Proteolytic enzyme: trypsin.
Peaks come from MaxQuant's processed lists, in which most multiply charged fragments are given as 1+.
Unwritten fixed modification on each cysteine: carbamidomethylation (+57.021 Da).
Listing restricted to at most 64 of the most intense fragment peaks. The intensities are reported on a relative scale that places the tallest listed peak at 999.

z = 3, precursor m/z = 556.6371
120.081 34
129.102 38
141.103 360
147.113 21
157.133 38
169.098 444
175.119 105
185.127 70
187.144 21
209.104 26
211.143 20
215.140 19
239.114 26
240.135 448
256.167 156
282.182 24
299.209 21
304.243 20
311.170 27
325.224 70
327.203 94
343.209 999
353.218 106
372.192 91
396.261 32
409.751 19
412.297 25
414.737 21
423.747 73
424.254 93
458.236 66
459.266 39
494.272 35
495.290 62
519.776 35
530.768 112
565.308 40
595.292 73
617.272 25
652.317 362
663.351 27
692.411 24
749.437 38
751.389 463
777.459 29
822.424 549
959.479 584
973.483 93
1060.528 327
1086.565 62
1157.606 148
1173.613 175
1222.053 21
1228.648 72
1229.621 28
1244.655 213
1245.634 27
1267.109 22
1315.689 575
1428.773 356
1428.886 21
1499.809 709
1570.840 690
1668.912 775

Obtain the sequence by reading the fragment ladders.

The 3+ precursor ion, m/z 556.6371, has neutral mass 1666.889 Da.

y ladder, read from the C-terminal end, beginning with water plus a proton (19.018):
y1 175.119: +156.101 = R
y3 343.209: +168.090 = a gap that fits A + P (order open)
y4 458.236: +115.027 = D
y5 595.292: +137.056 = H
y6 652.317: +57.025 = G
y7 751.389: +99.072 = V
y8 822.424: +71.035 = A
y9 959.479: +137.055 = H
y10 1060.528: +101.049 = T
y11 1173.613: +113.085 = L/I
y12 1244.655: +71.042 = A
y13 1315.689: +71.034 = A
y14 1428.773: +113.084 = L/I
y15 1499.809: +71.036 = A
y16 1570.840: +71.031 = A
Mass difference, last y ion to MH+: 97.06 = P

b series, read from the N-terminus, starting from a proton (1.007):
b2 169.098: +168.091 = a gap that fits A + P (order open)
b3 240.135: +71.037 = A
b4 353.218: +113.083 = L/I
b5 424.254: +71.036 = A
b6 495.290: +71.036 = A

Sequence with mass gaps: PAALAALTHAVGHD<168.090>R. Read L as L or I.

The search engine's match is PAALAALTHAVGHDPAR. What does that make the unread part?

The gap of 168.090 is PA, calculated 168.090.
Whole peptide: calculated 1666.890 Da, measured 1666.889.

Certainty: secure, 99%
Peak annotations:
a2	141.103
int(AL-CO)	157.133
b2	169.098
y1	175.119
int(AL)	185.127
int(LT-CO)	187.144
int(HA)	209.104
int(LT)	215.140
int(TH)	239.114
b3	240.135
int(AAL)	256.167
a4	325.224
int(AALA)	327.203
y3	343.209
b4	353.218
a5	396.261
b9-H2O^2	414.737
b9^2	423.747
b5	424.254
y4	458.236
b10^2	459.266
b6	495.290
y10^2	530.768
y5	595.292
y6	652.317
b14^2	663.351
y7	751.389
y8	822.424
y9	959.479
y10	1060.528
y11	1173.613
y12	1244.655
y13	1315.689
y14	1428.773
y15	1499.809
y16	1570.840